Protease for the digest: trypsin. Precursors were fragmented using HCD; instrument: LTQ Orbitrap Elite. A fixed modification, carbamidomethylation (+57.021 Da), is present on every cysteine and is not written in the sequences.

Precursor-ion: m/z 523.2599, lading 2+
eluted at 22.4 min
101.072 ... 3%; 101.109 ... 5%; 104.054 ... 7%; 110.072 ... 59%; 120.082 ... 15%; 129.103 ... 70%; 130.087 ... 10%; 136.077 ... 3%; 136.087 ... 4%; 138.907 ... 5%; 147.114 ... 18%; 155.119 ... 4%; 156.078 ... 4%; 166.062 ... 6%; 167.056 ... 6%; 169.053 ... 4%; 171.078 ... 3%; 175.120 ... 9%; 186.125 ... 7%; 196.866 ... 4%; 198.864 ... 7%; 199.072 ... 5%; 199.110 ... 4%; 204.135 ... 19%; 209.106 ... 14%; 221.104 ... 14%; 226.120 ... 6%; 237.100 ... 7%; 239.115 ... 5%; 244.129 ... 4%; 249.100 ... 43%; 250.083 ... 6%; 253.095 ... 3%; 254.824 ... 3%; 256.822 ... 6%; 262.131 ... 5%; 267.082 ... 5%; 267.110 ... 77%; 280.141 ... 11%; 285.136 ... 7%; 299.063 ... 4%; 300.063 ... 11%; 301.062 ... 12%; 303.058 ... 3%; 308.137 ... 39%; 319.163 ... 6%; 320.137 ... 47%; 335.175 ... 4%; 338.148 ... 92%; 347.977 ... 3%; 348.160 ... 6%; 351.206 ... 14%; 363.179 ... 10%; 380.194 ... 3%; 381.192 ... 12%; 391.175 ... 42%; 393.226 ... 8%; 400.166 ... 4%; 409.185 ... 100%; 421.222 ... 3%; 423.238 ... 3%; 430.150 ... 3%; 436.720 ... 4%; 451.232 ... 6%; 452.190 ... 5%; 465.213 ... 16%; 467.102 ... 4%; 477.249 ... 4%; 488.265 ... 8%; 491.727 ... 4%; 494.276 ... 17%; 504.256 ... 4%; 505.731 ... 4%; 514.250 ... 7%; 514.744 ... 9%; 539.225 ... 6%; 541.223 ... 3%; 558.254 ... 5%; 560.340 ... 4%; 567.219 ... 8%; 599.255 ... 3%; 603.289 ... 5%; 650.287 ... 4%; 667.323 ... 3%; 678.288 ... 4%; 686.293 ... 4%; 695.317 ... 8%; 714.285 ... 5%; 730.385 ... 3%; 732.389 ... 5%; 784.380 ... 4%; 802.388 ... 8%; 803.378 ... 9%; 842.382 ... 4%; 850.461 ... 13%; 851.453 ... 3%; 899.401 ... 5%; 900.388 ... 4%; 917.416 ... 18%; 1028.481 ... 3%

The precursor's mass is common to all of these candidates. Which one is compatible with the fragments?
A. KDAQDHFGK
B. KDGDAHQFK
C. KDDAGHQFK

A, peptide KDAQDHFGK. For the b and y ions, the match counts are 13 for A, 5 for B and 5 for C.

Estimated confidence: 0.99
Peak assignments: 101.072 [imm(Q)]; 101.109 [a1]; 110.072 [imm(H)]; 120.082 [imm(F)]; 129.103 [y1-18]; 130.087 [y1-17]; 147.114 [y1]; 186.125 [y2-18]; 204.135 [y2]; 226.120 [b2-18]; 244.129 [b2]; 348.160 [b6(2+)]; 351.206 [y3]; 400.166 [DHF internal]; 452.190 [AQDH internal]; 488.265 [y4]; 514.250 [p-18(2+)]; 514.744 [p-17(2+)]; 541.223 [b5-17]; 558.254 [b5]; 603.289 [y5]; 667.323 [a6]; 678.288 [b6-17]; 695.317 [b6]; 784.380 [y7-18]; 802.388 [y7]; 842.382 [b7]; 899.401 [b8]; 900.388 [y8-17]; 917.416 [y8]